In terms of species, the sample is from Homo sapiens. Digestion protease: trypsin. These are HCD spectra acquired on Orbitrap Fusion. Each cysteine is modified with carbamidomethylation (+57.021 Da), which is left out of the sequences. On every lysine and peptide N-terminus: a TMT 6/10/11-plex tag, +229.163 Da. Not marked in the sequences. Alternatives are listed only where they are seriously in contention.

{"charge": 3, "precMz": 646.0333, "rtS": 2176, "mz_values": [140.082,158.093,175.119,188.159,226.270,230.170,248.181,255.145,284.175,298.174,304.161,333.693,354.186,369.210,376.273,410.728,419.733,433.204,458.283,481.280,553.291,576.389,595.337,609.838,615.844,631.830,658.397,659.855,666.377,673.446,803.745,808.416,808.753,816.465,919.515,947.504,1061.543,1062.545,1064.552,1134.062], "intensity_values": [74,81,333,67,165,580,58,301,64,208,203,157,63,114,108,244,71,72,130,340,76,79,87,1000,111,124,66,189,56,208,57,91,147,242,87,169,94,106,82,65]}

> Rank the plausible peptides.
DLHAATVNPDPSLK [0.99]

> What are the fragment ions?
230.17	tag ion
298.17	b(3)++
333.69	b(4)++
369.21	b(5)++
376.27	y(1)+
410.73	b(6)-H2O++
419.73	b(6)++
458.28	b(2)+
576.39	y(3)+
595.34	b(3)+
666.38	b(4)+
673.45	y(4)+
919.52	b(7)-H2O+

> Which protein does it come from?
Amyloid beta precursor protein binding family B member 2 (APBB2, Q92870), residues 369 to 382.

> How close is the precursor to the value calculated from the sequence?
Since the calculated m/z is 646.0350, the error works out to -2.6 ppm.

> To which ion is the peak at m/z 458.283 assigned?
It is b(2)+ at m/z 458.283: the first 2 residues (DL), charge 1+.

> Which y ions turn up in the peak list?
y1, y3 and y4.